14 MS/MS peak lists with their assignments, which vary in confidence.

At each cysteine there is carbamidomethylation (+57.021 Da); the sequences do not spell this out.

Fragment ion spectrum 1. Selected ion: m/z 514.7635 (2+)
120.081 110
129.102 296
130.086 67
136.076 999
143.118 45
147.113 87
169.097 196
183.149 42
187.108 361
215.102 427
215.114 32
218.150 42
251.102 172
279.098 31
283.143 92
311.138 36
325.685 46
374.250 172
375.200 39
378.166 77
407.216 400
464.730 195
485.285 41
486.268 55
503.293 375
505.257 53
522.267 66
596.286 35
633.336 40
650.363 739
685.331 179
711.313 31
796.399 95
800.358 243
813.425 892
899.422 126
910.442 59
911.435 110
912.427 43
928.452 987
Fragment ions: no ion series assigned
Matches: not identified

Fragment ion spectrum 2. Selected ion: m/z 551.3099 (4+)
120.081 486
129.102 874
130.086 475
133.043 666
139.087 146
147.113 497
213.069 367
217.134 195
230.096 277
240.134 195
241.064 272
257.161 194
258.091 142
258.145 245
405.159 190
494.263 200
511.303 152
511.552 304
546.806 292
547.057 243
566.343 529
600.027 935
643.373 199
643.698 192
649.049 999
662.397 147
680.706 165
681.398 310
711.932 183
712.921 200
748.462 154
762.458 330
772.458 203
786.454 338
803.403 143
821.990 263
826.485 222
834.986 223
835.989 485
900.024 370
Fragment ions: 147.113 y1 +K | 566.343 y16^3 | 600.027 y17^3 +T | 649.049 y18^3 +F | 681.398 y19^3 +P | 511.303 y19^4 | 258.091 b2 +CP | 405.159 b3 +F | 129.102 y1-H2O | 130.086 y1-NH3 | 257.161 y2-H2O | 258.145 y2-NH3 | 133.043 a1 | 230.096 a2 | 546.806 parent-H2O^4 | 547.057 parent-NH3^4 | 120.081 Imm-F | 511.552 y19^4 isotope
Matches: {"CPFTGNVSIRGRILTGVVQK": "90%"}
Chemical formula: C96H164N30O27S; Mass error: +0.1 ppm; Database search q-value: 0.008; Residues whose order the peaks leave open: G5-Q19

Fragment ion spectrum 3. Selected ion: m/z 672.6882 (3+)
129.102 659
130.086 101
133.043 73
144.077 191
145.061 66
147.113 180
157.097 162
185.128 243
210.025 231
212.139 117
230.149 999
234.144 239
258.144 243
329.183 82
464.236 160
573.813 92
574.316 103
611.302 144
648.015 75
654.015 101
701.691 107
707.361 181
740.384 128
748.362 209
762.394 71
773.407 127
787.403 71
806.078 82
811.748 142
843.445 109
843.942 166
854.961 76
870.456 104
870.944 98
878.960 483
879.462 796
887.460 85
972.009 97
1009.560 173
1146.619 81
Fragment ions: no ion series assigned
Matches: unassigned

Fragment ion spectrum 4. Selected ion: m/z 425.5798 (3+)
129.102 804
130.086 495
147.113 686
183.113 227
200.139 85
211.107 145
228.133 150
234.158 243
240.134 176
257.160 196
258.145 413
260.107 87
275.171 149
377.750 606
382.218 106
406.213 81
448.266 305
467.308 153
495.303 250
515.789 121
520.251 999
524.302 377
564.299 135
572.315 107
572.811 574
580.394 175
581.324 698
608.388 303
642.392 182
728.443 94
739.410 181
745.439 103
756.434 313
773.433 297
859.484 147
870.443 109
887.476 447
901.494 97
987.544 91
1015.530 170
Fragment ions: 147.113 y1 +K | 275.171 y2 +Q | 406.213 y3 +M | 524.302 y9^2 | 581.324 y10^2 +N | 228.133 b2 +LN | 756.434 b7 | 129.102 y1-H2O | 130.086 y1-NH3 | 257.160 y2-H2O | 258.145 y2-NH3 | 515.789 y9-NH3^2 | 572.315 y10-H2O^2 | 572.811 y10-NH3^2 | 211.107 b2-NH3 | 739.410 b7-NH3 | 200.139 a2 | 728.443 a7 | 260.107 int. MQ
Matches: {"LNSLRATLMQK": "99%"}
Chemical formula: C54H99N17O16S; Mass error: -0.1 ppm; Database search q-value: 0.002; Residues whose order the peaks leave open: S3-T7

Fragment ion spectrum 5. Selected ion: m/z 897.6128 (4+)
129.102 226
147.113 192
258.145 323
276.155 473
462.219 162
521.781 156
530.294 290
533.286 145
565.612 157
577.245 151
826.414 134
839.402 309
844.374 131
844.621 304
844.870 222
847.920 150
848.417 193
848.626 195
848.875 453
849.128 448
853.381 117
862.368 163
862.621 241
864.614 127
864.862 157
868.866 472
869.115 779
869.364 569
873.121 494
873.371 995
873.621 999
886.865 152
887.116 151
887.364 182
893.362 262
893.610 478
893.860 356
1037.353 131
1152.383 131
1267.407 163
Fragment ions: no ion series assigned
Matches: unidentified

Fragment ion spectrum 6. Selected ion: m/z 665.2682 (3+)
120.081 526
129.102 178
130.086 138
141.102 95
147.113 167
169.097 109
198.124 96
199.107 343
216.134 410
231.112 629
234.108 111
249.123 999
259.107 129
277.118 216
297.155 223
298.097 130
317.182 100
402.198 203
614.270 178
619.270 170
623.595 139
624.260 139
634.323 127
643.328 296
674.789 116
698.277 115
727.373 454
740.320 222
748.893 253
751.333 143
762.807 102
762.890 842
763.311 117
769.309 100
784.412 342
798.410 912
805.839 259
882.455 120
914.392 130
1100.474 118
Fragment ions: no ion series assigned
Matches: unassigned

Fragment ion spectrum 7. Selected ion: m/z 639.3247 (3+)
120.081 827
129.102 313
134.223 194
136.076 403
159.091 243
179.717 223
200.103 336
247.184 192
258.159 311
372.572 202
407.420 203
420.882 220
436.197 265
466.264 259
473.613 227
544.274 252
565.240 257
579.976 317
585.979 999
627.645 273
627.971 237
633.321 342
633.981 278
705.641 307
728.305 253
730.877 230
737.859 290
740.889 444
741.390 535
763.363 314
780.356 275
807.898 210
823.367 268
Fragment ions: 436.197 y3 +TRC | 565.240 y4 +E | 728.305 y5 +Y | 737.859 y12^2 | 544.274 y13^3 +R | 466.264 b7^2 | 740.889 b12^2 | 258.159 a2 | 633.321 parent-H2O^3 | 136.076 Imm-Y | 159.091 Imm-W | 741.390 b12^2 isotope
Matches: {"WVRYIGRSGLYETRC": "65%", "WVRYIGRSGIYETRC": "25%"}

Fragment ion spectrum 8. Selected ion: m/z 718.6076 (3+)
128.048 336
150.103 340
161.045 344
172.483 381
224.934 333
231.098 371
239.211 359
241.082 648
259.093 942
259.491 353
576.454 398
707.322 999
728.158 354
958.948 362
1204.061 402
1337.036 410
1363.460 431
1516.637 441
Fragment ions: 707.322 y6 | 259.093 b2 +EE | 241.082 b2-H2O | 231.098 a2
Matches: {"EEVDEEEDDNNETNESEK": "60%"}

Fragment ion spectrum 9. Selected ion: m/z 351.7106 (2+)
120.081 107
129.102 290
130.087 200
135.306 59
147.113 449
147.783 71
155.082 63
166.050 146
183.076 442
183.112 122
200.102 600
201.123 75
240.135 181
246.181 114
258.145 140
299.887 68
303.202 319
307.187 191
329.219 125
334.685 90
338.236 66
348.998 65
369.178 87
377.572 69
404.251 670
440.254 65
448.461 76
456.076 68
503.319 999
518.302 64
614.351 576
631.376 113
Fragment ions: 147.113 y1 +K | 246.181 y2 +V | 303.202 y3 +G | 404.251 y4 +T | 503.319 y5 +V | 631.376 y6 +Q | 200.102 b2 +AQ | 129.102 y1-H2O | 130.087 y1-NH3 | 614.351 y6-NH3 | 307.187 y6-H2O^2 | 183.076 b2-NH3 | 183.112 int. VT-H2O | 201.123 int. VT | 240.135 int. VTG-H2O | 258.145 int. VTG
Matches: {"AQVTGVK": "95%"}
Chemical formula: C30H55N9O10; Mass error: -0.8 ppm; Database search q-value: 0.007; Residues whose order the peaks leave open: none

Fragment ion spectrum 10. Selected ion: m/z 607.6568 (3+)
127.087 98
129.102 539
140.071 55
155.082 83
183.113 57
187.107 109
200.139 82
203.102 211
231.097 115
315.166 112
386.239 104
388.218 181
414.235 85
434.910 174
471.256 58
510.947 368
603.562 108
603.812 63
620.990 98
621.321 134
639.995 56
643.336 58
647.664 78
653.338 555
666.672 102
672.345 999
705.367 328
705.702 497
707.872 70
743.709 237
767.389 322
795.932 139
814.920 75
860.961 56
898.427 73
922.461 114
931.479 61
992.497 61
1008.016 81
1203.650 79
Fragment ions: 388.218 y4 | 795.932 y15^2 | 231.097 b2 +TE | 603.812 b11^2 | 129.102 y1-H2O | 187.107 y2-NH3 | 1203.650 y11-H2O | 203.102 a2
Matches: {"TEGNVVRVYSTINPSGK": "60%"}

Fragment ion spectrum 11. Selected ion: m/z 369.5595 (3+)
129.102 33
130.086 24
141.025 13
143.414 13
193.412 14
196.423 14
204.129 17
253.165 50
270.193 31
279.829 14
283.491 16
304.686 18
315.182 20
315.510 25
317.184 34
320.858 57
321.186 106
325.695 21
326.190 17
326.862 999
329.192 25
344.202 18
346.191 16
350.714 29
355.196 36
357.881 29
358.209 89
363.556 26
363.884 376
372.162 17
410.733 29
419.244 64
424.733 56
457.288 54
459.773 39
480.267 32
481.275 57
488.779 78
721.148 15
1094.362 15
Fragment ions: 457.288 y4 | 350.714 y6^2 +SR | 419.244 y7^2 +H | 270.193 b2 +IR | 204.129 b3^2 +H | 325.695 b5^2 +SR | 129.102 y1-H2O | 130.086 y1-NH3 | 410.733 y7-NH3^2 | 488.779 y8-NH3^2 | 253.165 b2-NH3 | 317.184 b5-NH3^2 | 363.556 parent-H2O^3 | 363.884 parent-NH3^3
Matches: {"IRHSRGPRK": "60%"}

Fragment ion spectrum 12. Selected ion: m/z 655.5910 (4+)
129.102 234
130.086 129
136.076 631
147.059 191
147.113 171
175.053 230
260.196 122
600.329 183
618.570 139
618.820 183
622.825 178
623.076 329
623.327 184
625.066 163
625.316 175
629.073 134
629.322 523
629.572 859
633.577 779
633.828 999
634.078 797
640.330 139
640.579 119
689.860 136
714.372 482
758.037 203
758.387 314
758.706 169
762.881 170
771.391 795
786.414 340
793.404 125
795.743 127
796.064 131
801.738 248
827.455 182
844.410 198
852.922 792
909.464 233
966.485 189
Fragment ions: no ion series assigned
Matches: unknown

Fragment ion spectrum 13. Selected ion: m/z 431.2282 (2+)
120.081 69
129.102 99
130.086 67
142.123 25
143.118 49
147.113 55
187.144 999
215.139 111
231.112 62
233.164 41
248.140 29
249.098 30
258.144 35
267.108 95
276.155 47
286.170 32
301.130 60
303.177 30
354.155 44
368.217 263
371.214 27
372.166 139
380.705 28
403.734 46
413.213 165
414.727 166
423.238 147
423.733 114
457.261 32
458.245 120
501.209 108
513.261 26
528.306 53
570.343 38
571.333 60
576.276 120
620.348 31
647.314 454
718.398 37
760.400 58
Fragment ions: 147.113 y1 +K | 276.155 y2 +E | 413.213 y3 +H | 576.276 y4 +Y | 647.314 y5 +A | 760.400 y6 +L | 380.705 y6^2 | 215.139 b2 +TL | 129.102 y1-H2O | 130.086 y1-NH3 | 258.144 y2-H2O | 187.144 a2 | 249.098 int. HE-H2O | 267.108 int. HE | 301.130 int. YH | 372.166 int. AYH | 501.209 int. AYHE
Matches: {"TLAYHEK": "98%"}
Chemical formula: C39H60N10O12; Mass error: +3.0 ppm; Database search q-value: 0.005; Residues whose order the peaks leave open: none

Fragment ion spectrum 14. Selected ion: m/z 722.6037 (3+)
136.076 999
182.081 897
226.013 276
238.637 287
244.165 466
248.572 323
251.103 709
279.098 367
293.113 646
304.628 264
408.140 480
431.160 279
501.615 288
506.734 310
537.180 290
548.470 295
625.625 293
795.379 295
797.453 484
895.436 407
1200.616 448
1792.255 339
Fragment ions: 182.081 y1 +Y | 279.098 b2 +DY | 408.140 b3 +E | 537.180 b4 +E | 293.113 y2-H2O | 251.103 a2 | 136.076 Imm-Y
Matches: {"DYEEVGMDSAEGEGEGAEEY": "60%"}

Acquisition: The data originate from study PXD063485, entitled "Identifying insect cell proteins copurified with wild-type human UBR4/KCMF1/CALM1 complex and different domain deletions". Sample organism: Trichoplusia ni. The digestion used trypsin. How were the spectra acquired? On Orbitrap Exploris 480, using HCD.